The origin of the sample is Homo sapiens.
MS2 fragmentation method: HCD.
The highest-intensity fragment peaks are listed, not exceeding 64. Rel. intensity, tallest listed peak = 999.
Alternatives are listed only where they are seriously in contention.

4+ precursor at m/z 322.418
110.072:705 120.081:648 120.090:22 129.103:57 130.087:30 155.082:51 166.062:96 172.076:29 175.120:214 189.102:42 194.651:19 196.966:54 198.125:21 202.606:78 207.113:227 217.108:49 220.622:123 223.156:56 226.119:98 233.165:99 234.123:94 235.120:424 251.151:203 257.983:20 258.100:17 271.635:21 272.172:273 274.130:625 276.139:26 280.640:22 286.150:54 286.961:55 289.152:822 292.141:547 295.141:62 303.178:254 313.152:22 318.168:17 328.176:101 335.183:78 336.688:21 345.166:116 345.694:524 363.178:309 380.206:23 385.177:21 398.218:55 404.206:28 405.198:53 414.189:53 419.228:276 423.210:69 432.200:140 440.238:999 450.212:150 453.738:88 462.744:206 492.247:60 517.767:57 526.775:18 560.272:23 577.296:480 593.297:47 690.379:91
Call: HPGASFLHHQR
ID confidence: secure
Also possible: none
Mods: none
Theoretical neutral mass: 1285.6428 Da
Explained intensity: 83%
Bond coverage: 9 of 10
Protein's organism: Homo sapiens
Order taken from the database: H1-P2
Assignments:
110.072 705 imm H
120.081 648 imm F
120.090 22 none
129.103 57 none
130.087 30 none
155.082 51 internal PG
166.062 96 none
172.076 29 none
175.120 214 y1
189.102 42 none
194.651 19 none
196.966 54 none
198.125 21 none
202.606 78 none
207.113 227 none
217.108 49 b2-H2O
220.622 123 y3++
223.156 56 internal LH-CO
226.119 98 internal PGA
233.165 99 none
234.123 94 none
235.120 424 b2
251.151 203 internal LH
257.983 20 none
258.100 17 none
271.635 21 none
272.172 273 none
274.130 625 b3-H2O
276.139 26 none
280.640 22 y4-NH3++
286.150 54 y2-NH3
286.961 55 none
289.152 822 y4++
292.141 547 b3
295.141 62 none
303.178 254 y2
313.152 22 internal PGAS
318.168 17 none
328.176 101 none
335.183 78 a4
336.688 21 none
345.166 116 b4-H2O
345.694 524 y5++
363.178 309 b4
380.206 23 none
385.177 21 none
398.218 55 internal FLH
404.206 28 none
405.198 53 none
414.189 53 none
419.228 276 y6++
423.210 69 y3-NH3
432.200 140 b5-H2O
440.238 999 y3
450.212 150 b5
453.738 88 y7-H2O++
462.744 206 y7++
492.247 60 none
517.767 57 y9-H2O++
526.775 18 y9++
560.272 23 y4-NH3
577.296 480 y4
593.297 47 none
690.379 91 y5